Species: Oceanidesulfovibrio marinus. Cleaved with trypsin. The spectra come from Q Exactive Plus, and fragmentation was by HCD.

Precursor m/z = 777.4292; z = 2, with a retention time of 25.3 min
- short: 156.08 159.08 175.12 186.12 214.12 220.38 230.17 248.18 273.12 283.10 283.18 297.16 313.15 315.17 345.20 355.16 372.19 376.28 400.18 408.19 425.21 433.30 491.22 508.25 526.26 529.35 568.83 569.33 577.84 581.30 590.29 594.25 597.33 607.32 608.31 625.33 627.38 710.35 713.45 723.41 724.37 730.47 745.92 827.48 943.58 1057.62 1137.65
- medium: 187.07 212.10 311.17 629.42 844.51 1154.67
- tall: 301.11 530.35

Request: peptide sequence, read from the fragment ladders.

The precursor m/z of 777.4292 at charge 2+ translates to a neutral mass of 1552.844 Da.

Take water plus a proton (19.018) as the start and read the y series from the C-terminus:
y1 376.28: +357.26 = K(+229.16)
y2 433.30: +57.02 = G
y3 530.35: +97.05 = P
y4 629.42: +99.07 = V
y5 730.47: +101.05 = T
y6 844.51: +114.04 = N
y7 943.58: +99.07 = V
y8 1057.62: +114.04 = N
y9 1154.67: +97.05 = P
Whole peptide (MH+) minus the last y ion: 399.18 = a stretch that the mass alone does not identify

The b series is read from the N-terminus and starts from a proton (1.007):
b(n) 187.07: +186.06 = a gap that fits W, or A + D, or E + G (order open)
b(n) 301.11: +114.04 = N
b(n) 400.18: +99.07 = V
b(n) 710.35: +310.17 = a stretch that the mass alone does not identify

Result: [186.06 Da]NVPNVNTVPGK[TMT6plex], incomplete where a mass is shown.

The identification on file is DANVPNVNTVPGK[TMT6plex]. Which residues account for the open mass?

- DA: calculated 186.064, observed 186.06
Whole peptide: calculated 1552.841 Da, measured 1552.844.

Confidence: 0.99
Marked peaks: a2 (159.08), internal NV-CO (186.12), b2 (187.07), internal PN (212.10), internal NV (214.12), tag ion (230.17), a3 (273.12), b3-H2O (283.10), internal VNT-H2O (297.16), b3 (301.11), internal NVP (311.17), internal VNT (315.17), a4 (372.19), y1 (376.28), b4 (400.18), internal NVPN (425.21), y2 (433.30), internal PNVNT (526.26), y3 (530.35), y9-H2O(2+) (568.83), y9-NH3(2+) (569.33), y9(2+) (577.84), b6-NH3 (594.25), internal PNVNTV (625.33), y10(2+) (627.38), y4 (629.42), b7 (710.35), y5 (730.47), y6-NH3 (827.48), y6 (844.51), y7 (943.58), y8 (1057.62), y9-NH3 (1137.65), y9 (1154.67)